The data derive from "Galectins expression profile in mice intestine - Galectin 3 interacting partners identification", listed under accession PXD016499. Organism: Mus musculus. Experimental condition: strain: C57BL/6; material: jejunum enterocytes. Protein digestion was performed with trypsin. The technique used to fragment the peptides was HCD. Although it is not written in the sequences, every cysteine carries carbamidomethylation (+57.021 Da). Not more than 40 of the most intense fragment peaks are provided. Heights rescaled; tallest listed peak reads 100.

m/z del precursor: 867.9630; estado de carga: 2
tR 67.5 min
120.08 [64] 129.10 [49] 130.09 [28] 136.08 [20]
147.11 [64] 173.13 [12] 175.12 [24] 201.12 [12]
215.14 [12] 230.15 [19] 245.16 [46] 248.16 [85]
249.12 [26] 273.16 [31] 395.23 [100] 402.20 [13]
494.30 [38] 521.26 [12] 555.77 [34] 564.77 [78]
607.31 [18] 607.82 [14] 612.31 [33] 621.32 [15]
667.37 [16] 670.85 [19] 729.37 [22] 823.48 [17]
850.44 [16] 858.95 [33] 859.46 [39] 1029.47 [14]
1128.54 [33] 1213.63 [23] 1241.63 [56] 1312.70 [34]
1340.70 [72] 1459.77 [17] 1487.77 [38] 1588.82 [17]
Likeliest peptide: [Delta:H(2)C(2)]-VFEGNRPTNSIVFTK
ID confidence: 75%
Also possible: anything else, probability 25%
Fragment ions:
* 147.11 = y1
* 248.16 = y2
* 395.23 = y3
* 494.30 = y4
* 667.37 = y12++
* 273.16 = b2
* 402.20 = b3
* 729.37 = b6
* 521.26 = b9++
* 1128.54 = b10
* 564.77 = b10++
* 1241.63 = b11
* 621.32 = b11++
* 1340.70 = b12
* 670.85 = b12++
* 1487.77 = b13
* 1588.82 = b14
* 129.10 = y1-H2O
* 130.09 = y1-NH3
* 230.15 = y2-H2O
* 555.77 = b10-H2O++
* 612.31 = b11-H2O++
* 245.16 = a2
* 1213.63 = a11
* 1312.70 = a12
* 1459.77 = a13
* 858.95 = precursor-H2O++
* 859.46 = precursor-NH3++
* 173.13 = int. SI-CO
* 201.12 = int. SI
* 249.12 = int. FT
* 120.08 = imm(F)